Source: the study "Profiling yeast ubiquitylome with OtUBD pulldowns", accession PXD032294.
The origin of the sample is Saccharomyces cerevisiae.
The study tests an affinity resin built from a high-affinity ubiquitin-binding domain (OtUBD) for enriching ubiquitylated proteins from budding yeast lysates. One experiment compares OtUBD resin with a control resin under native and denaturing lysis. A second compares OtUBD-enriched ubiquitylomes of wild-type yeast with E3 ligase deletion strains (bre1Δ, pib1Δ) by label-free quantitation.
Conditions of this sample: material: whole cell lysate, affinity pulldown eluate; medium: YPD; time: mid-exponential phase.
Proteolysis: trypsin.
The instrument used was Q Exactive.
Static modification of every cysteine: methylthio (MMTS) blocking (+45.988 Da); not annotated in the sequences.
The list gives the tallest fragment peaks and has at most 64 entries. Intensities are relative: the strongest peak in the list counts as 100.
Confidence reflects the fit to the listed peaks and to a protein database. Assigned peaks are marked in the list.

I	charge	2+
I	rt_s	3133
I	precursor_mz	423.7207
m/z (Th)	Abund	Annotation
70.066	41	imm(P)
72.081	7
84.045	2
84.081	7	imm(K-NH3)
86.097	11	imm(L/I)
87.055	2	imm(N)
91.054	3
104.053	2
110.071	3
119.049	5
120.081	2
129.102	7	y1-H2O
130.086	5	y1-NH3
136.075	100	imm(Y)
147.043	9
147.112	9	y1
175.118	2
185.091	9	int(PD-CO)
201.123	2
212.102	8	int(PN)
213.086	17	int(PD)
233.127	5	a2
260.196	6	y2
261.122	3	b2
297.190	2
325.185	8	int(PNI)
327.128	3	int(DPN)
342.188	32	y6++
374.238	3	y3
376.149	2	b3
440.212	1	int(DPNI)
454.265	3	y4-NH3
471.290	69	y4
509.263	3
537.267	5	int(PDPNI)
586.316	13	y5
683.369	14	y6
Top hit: YPDPNIK
Confidence in the match: 99%
PTMs: none
Molecular formula: C39H59N9O12
Precursor error: -1.7 ppm
Intensity explained: 90%
Bond coverage: 6 of 6
Source protein: Small ribosomal subunit protein eS4B (RPS4B, P0CX36)
Taxon: Saccharomyces cerevisiae
Order not shown by the fragments: none